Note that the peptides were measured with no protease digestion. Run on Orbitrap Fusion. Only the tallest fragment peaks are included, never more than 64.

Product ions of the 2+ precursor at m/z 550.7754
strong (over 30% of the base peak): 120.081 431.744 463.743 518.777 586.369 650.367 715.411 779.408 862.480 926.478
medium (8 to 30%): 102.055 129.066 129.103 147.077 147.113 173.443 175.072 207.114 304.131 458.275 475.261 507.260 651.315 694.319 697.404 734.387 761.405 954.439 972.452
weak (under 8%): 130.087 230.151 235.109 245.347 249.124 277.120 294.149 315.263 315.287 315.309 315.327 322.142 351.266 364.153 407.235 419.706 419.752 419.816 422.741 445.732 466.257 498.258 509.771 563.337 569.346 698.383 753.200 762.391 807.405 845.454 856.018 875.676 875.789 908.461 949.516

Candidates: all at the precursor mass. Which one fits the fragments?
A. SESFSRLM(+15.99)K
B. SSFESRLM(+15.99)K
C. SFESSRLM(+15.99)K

The answer is B.

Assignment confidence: secure
Fragment annotation:
779.408 → y6
120.081 → immonium F
862.480 → y7-CH4SO
715.411 → y6-CH4SO
650.367 → y5
926.478 → y7
518.777 → p-CH4SO^2+
586.369 → y5-CH4SO
463.743 → y7^2+
431.744 → y7-CH4SO^2+
147.077 → a2
175.072 → b2
507.260 → y8^2+
207.114 → internal SF-CO
129.103 → y1-H2O
694.319 → b6
304.131 → b3-H2O
761.405 → y6-H2O
475.261 → y8-CH4SO^2+
147.113 → y1
954.439 → b8
102.055 → immonium E
908.461 → y7-H2O
762.391 → y6-NH3
949.516 → y8-CH4SO
807.405 → b7
230.151 → y2-CH4SO
277.120 → y2-NH3
130.087 → y1-NH3
294.149 → y2
235.109 → internal SF
498.258 → y8-H2O^2+
563.337 → y4
322.142 → b3
364.153 → internal SFE
407.235 → y3